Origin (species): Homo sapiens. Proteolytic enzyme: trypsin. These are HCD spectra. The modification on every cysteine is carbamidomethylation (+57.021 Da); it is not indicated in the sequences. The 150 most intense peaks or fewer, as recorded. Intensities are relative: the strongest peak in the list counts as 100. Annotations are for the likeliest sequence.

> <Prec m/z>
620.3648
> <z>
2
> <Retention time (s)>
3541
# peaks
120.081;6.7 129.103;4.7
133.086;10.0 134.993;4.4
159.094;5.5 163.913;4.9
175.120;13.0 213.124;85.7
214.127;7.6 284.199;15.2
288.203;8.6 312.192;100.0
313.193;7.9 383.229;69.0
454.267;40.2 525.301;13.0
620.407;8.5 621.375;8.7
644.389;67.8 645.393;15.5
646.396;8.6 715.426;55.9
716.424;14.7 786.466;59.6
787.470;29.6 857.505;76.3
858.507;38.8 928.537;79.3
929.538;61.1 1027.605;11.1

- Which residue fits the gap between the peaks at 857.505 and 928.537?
  The gap is 71.032, which matches alanine (A), residue mass 71.037.

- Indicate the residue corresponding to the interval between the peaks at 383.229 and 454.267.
  A gap of 71.038 fits alanine (A), residue mass 71.037.

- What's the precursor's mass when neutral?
  1238.715 Da, found by subtracting 1.00728 from the m/z and multiplying the difference by 2.

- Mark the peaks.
  m/z 175.120: y1
m/z 288.203: y2
m/z 644.389: y5
m/z 715.426: y6
m/z 786.466: y7
m/z 857.505: y8
m/z 928.537: y9
m/z 1027.605: y10
m/z 213.124: b2
m/z 312.192: b3
m/z 383.229: b4
m/z 454.267: b5
m/z 525.301: b6
m/z 284.199: a3
m/z 159.094: immonium W
m/z 214.127: b2 13C
m/z 313.193: b3 13C
m/z 645.393: y5 13C
m/z 646.396: y5 13C2
m/z 716.424: y6 13C
m/z 787.470: y7 13C
m/z 858.507: y8 13C
m/z 929.538: y9 13C

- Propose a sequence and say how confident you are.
  [Acetyl]-AVVAAAAGWLLR
ID confidence: 99%

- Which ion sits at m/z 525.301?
  The m/z 525.301 peak is b6, meaning the first 6 residues (AVVAAA), charge 1+.

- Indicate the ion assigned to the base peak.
  The ion b3 accounts for m/z 312.192: the first 3 residues (AVV), charge 1+.

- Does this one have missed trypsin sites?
  None.